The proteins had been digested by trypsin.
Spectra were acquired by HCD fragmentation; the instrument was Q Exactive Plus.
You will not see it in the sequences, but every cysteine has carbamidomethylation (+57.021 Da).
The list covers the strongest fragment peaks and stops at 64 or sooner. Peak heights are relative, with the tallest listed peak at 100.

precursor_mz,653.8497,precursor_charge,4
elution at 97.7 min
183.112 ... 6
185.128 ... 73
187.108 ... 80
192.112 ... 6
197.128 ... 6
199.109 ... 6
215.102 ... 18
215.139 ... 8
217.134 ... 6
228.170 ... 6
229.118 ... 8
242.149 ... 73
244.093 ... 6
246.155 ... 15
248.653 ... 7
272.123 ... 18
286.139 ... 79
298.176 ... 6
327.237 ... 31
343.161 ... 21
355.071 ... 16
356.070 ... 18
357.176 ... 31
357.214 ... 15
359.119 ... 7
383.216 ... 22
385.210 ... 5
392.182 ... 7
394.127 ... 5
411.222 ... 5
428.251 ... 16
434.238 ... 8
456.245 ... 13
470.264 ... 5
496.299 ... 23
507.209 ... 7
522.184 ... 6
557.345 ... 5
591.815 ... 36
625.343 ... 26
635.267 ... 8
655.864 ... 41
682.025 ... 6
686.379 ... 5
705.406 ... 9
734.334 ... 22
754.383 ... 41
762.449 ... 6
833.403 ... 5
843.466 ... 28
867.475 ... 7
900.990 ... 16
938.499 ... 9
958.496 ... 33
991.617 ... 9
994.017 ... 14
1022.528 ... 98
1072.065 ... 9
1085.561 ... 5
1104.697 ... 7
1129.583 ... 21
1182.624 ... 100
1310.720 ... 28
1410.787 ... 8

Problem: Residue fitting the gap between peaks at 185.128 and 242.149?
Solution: The gap is 57.021, which matches glycine (G), residue mass 57.021.

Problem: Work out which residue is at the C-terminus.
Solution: That is arginine (R).

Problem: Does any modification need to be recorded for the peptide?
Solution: The answer is no.

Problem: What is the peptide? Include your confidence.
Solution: IAGLDVGADDYLVKPFALEELHAR (99%)

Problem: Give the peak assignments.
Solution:
185.128,b2
187.108,int. DV-28
192.112,y3^2+
215.102,int. DV
228.170,int. VK
229.118,int. LD
242.149,b3
244.093,int. GAD
246.155,y2
248.653,y4^2+
272.123,int. DVG
286.139,int. GLD
343.161,int. DVGA
357.176,int. AGLD
359.119,int. GADD
383.216,y3
385.210,int. GLDV
392.182,int. DYL
394.127,int. DDY
434.238,y7^2+
470.264,b5
496.299,y4
507.209,int. DDYL
591.815,y10^2+
625.343,y5
655.864,y11^2+
682.025,y18^3+
705.406,y12^2+
754.383,y6
843.466,y14^2+
867.475,y7
900.990,y15^2+
938.499,y8
958.496,y16^2+
994.017,y17^2+
1022.528,y18^2+
1072.065,y19^2+
1085.561,y9
1129.583,y20^2+
1182.624,y10
1310.720,y11

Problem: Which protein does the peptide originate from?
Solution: Transcriptional regulatory protein BasR (basR, P30843), residues 88 to 111.

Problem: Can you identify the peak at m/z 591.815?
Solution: m/z 591.815: y10^2+, the last 10 residues (PFALEELHAR), charge 2+.

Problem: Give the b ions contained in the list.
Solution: b2, b3 and b5.

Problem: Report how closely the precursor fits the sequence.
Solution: Compared with the calculated m/z (653.8484), the error amounts to +1.9 ppm.